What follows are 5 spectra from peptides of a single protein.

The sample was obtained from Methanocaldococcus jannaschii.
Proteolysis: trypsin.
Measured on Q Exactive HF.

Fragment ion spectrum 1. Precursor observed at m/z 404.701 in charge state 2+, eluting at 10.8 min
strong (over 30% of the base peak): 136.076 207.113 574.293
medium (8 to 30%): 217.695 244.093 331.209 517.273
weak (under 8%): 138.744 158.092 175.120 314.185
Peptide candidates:
1. AYGGEVGR - near certain
Peaks accounted for: {"136.076": "immonium Y", "158.092": "y1-17", "175.120": "y1", "207.113": "a2", "244.093": "internal GGE", "314.185": "y3-17", "331.209": "y3", "517.273": "y5", "574.293": "y6"}

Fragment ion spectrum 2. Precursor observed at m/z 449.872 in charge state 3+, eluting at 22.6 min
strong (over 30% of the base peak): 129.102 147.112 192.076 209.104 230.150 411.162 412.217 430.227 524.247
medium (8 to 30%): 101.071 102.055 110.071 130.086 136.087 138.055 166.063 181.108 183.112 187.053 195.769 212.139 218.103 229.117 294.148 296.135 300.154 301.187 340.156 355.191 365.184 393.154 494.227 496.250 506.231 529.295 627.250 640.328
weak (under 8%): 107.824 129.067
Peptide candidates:
1. AHSDICQVEAM(ox)K - near certain
Peaks accounted for: {"101.071": "immonium Q", "102.055": "immonium E", "110.071": "immonium H", "129.102": "y1-18", "130.086": "y1-17", "147.112": "y1", "181.108": "a2", "209.104": "b2", "229.117": "internal DI", "230.150": "y2-64", "294.148": "y2", "296.135": "b3", "300.154": "internal VEA", "301.187": "y3-64", "365.184": "y3", "393.154": "b4-18", "411.162": "b4", "430.227": "y4-64", "494.227": "y4", "496.250": "a5", "506.231": "b5-18", "524.247": "b5", "529.295": "y5-64", "627.250": "b6"}

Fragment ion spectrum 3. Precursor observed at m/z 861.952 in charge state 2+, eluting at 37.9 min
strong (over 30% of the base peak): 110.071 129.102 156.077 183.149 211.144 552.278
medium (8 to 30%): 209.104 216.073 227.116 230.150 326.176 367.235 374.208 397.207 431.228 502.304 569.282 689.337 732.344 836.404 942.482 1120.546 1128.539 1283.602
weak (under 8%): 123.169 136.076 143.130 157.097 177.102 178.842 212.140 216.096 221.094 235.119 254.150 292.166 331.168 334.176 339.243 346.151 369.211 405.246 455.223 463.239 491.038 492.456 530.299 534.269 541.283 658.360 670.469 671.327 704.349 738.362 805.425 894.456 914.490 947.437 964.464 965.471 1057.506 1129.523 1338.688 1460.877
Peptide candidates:
1. TKPIYGVQFHPEVAH - near certain
Peaks accounted for: {"110.071": "immonium H", "136.076": "immonium Y", "156.077": "y1", "209.104": "y2-18", "212.140": "b2-18", "227.116": "y2", "230.150": "b2", "334.176": "internal IYG", "374.208": "internal PIY", "397.207": "internal PEVA", "431.228": "internal PIYG", "455.223": "y4", "502.304": "internal KPIY", "530.299": "internal PIYGV", "534.269": "y5-18", "552.278": "y5", "658.360": "internal PIYGVQ", "671.327": "y6-18", "689.337": "y6", "836.404": "y7", "947.437": "y8-17", "964.464": "y8", "965.471": "y8 M+1", "1120.546": "y10"}

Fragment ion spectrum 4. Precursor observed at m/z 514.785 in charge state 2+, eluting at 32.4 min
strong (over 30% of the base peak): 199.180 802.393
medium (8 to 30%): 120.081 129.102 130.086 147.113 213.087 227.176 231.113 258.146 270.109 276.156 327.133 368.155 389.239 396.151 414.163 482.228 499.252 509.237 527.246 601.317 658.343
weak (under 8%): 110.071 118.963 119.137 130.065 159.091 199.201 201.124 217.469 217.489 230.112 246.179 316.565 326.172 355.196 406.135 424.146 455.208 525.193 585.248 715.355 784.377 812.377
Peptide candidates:
1. ILSGGPDIEK - near certain
Peaks accounted for: {"129.102": "y1-18", "130.086": "y1-17", "147.113": "y1", "199.180": "a2", "201.124": "internal LS", "213.087": "internal PD", "227.176": "b2", "258.146": "y2-18", "270.109": "internal GPD", "276.156": "y2", "326.172": "internal PDI", "389.239": "y3", "601.317": "y5", "658.343": "y6", "715.355": "y7", "784.377": "y8-18", "802.393": "y8"}

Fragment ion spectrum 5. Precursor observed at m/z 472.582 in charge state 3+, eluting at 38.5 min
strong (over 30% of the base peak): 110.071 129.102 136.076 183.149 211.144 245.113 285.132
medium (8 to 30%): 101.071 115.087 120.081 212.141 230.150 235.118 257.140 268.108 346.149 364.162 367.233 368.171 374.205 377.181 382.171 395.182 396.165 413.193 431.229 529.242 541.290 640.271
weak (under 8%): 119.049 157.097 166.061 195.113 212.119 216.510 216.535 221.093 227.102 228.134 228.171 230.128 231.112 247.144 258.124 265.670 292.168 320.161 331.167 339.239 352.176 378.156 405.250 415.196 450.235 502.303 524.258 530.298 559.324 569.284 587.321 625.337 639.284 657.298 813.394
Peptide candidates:
1. TKPIYGVQFHPE - near certain
Peaks accounted for: {"101.071": "immonium Q", "110.071": "immonium H", "120.081": "immonium F", "136.076": "immonium Y", "212.141": "b2-18", "227.102": "y2-18", "230.150": "b2", "245.113": "y2", "320.161": "internal YGV", "339.239": "internal KPI", "364.162": "y3-18", "374.205": "internal PIY", "382.171": "y3", "413.193": "internal QFH", "431.229": "internal PIYG", "502.303": "internal KPIY", "529.242": "y4", "530.298": "internal PIYGV", "639.284": "y5-18", "640.271": "y5-17", "657.298": "y5", "813.394": "y7"}

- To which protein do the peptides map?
  GMP synthase [glutamine-hydrolyzing] subunit A (guaAA, Q58970).

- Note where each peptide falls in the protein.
  ILSGGPDIEK (48-57), AYGGEVGR (85-92), AHSDICQVEAMK (140-151), TKPIYGVQFHPE (154-165), TKPIYGVQFHPEVAH (154-168).

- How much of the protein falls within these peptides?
  Sequence coverage is 24% (45 of 188 residues).